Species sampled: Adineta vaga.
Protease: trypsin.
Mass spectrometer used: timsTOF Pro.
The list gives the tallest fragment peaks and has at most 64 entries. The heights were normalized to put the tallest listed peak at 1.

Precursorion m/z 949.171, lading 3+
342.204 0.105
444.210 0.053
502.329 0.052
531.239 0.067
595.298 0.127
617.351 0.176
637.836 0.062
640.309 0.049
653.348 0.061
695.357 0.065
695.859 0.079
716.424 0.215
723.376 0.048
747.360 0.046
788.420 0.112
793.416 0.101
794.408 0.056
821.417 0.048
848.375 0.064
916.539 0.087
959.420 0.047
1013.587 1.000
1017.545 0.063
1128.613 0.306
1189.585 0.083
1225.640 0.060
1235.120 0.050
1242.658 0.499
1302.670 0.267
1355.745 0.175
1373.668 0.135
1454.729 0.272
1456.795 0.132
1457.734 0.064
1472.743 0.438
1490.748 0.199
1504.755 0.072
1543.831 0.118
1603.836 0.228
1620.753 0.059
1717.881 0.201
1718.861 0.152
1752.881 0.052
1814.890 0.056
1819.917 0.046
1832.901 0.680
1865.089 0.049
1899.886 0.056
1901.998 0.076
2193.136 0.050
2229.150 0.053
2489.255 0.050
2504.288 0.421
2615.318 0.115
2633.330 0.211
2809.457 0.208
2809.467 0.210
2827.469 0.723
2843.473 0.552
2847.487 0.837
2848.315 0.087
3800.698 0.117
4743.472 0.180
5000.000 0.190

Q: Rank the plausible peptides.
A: IVEPDVHNLGDISTLNDPSVVEELIK
Estimated probability: 0.99

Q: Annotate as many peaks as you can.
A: 342.204 b3 | 444.210 b8-NH3^2 | 502.329 y4 | 595.298 b11^2 | 653.348 b6 | 695.357 b13^2 | 695.859 b13^2 13C | 793.416 b15-H2O^2 | 916.539 y8 | 1013.587 y9 | 1017.545 b9 | 1128.613 y10 | 1189.585 b11 | 1225.640 y11-NH3 | 1242.658 y11 | 1302.670 b12 | 1355.745 y12 | 1456.795 y13 | 1472.743 b14-H2O | 1490.748 b14 | 1543.831 y14 | 1603.836 b15 | 1717.881 b16 | 1814.890 b17-H2O | 1832.901 b17 | 2193.136 y20 | 2504.288 y23 | 2615.318 y24-H2O | 2633.330 y24

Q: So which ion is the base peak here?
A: m/z 1013.587 = y9; the last 9 residues (PSVVEELIK), charge 1+.